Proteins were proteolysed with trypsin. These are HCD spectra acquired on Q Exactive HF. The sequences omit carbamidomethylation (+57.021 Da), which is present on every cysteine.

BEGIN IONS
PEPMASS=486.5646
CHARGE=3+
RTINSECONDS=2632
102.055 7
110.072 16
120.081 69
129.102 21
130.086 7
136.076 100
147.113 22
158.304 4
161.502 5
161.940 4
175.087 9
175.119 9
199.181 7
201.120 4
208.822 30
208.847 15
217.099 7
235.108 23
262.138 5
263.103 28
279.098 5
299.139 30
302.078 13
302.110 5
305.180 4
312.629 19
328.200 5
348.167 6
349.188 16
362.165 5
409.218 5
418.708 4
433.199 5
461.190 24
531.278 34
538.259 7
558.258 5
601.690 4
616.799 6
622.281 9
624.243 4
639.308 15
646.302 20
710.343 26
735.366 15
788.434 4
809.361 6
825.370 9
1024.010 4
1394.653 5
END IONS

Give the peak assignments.
y1 +K = 147.113, y2 +W(+15.99) = 349.188, y5 +ASD = 622.281, y6 +I = 735.366, b4 = 461.190, b5(2+) +Y = 312.629, b6(2+) +V = 362.165, b7(2+) +I = 418.708, y1-18 = 129.102, y1-17 = 130.086, imm. E = 102.055, imm. H = 110.072, imm. Y = 136.076

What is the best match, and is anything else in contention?
HEGHYVIASDW(+15.99)K
ID confidence: 90%

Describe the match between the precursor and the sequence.
The calculated m/z is 486.5651, so the error is -1.1 ppm.